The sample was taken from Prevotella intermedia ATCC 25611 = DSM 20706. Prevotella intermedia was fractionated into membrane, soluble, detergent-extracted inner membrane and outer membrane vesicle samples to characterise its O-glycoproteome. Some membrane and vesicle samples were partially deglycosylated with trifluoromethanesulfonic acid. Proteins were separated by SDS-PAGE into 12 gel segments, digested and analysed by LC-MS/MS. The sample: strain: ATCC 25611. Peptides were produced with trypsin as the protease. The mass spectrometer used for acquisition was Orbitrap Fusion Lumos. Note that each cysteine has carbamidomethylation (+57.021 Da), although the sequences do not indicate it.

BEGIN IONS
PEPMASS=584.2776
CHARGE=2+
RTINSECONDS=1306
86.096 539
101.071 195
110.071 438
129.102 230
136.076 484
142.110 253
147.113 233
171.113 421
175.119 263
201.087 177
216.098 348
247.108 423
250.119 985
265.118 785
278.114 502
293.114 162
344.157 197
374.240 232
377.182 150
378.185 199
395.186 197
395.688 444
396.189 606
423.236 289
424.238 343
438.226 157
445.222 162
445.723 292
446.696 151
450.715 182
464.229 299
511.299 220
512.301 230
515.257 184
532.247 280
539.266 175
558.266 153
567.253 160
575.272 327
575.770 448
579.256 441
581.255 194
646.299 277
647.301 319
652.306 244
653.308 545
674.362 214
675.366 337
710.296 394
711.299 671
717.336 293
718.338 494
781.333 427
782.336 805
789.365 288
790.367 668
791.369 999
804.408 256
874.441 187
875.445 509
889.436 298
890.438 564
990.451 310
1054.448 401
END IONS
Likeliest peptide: IGTNYNQVVC, probability 95%
Modifications: only the fixed ones; Error: +1.4 ppm; From protein: MobA protein (CTM53_09520, A0AAJ3RRD9); Location: 88-97; Taxon: Prevotella intermedia; Neutral mass: 1166.541 Da; Cleavage: one end was not made by the enzyme; Order not shown by the fragments: T3-N4, Y5-Q7, V9-C10
Identified fragments:
- Imm-L/I, 86.096
- Imm-Q, 101.071
- Imm-Y, 136.076
- b2, 171.113
- y2, 278.114
- y3, 377.182
- b5-NH3, 532.247
- precursor-H2O++, 575.272
- precursor-NH3++, 575.770
- y6, 782.336
- b7, 791.369
- b8, 890.438
- y9, 1054.448